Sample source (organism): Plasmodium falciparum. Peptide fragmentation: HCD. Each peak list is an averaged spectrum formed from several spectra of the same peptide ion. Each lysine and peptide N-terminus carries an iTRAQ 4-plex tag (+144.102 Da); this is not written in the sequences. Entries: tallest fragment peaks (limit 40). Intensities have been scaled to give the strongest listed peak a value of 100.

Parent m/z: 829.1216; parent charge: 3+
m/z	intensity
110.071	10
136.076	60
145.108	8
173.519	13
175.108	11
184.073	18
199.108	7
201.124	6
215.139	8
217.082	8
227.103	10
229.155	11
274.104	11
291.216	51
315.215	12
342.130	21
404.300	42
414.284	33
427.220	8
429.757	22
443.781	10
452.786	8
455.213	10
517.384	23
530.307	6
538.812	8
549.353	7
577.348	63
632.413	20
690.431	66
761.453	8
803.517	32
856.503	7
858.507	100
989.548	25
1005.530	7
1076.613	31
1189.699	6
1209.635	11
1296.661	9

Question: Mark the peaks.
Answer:
291.216	y(1) +K
404.300	y(2) +L
517.384	y(3) +I
632.413	y(4) +D
761.453	y(5) +E
858.507	y(6) +P
429.757	y(6)(2+)
989.548	y(7) +M
1209.635	y(9) +GY
1296.661	y(10) +S
315.215	b(2) +GI
414.284	b(3) +V
577.348	b(4) +Y
690.431	b(5) +I
803.517	b(6) +L
1076.613	b(9) +TDG
1189.699	b(10) +L
549.353	a(4)
199.108	int. PE-28
201.124	int. LS
215.139	int. LT
217.082	int. TD
227.103	int. PE
274.104	int. TDG
342.130	int. PED
455.213	int. PEDI
136.076	immonium Y
145.108	cleaved tag

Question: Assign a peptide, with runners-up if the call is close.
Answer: GIVYILTDGLSGYMPEDILK
Assignment confidence: 0.99
Other possibilities: none

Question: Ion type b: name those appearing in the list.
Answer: b2, b3, b4, b5, b6, b9 and b10.

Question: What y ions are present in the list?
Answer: y1, y2, y3, y4, y5, y6, y7, y9 and y10.

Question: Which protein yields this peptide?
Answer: Cysteine desulfuration protein SufE (SufE, O96155), residues 187 to 206.

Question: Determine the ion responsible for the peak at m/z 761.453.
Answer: The peak at m/z 761.453 comes from y(5), that is, the last 5 residues (EDILK), charge 1+.